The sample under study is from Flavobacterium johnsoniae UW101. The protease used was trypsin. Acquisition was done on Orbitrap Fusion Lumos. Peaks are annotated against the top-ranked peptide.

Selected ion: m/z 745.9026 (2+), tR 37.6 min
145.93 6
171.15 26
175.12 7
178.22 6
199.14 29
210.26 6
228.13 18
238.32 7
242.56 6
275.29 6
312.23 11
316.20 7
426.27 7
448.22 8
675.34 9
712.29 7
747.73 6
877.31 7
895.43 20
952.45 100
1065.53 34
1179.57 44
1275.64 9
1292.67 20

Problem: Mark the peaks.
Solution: 952.45 (y9+), 1179.57 (y11+), 1065.53 (y10+), 199.14 (b2+), 171.15 (a2+), 895.43 (y8+), 1292.67 (y12+), 228.13 (int. LN), 312.23 (b3+), 675.34 (y6+), 1275.64 (y12-NH3+), 448.22 (y4+), 426.27 (b4+), 175.12 (y1+)

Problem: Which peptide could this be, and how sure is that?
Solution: VVLNLGGYNLGSER
Match confidence: 0.99

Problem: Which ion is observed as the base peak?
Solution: Ion: y9+. m/z: 952.45. Corresponds to the last 9 residues (GGYNLGSER), charge 1+.

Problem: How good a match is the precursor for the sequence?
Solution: Referenced to the computed m/z of 745.9017, the error is +1.2 ppm.

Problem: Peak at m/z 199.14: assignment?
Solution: The peak at m/z 199.14 is assigned to b2+, which represents the first 2 residues (VV), charge 1+.

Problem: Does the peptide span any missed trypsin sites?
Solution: Missed cleavages: none.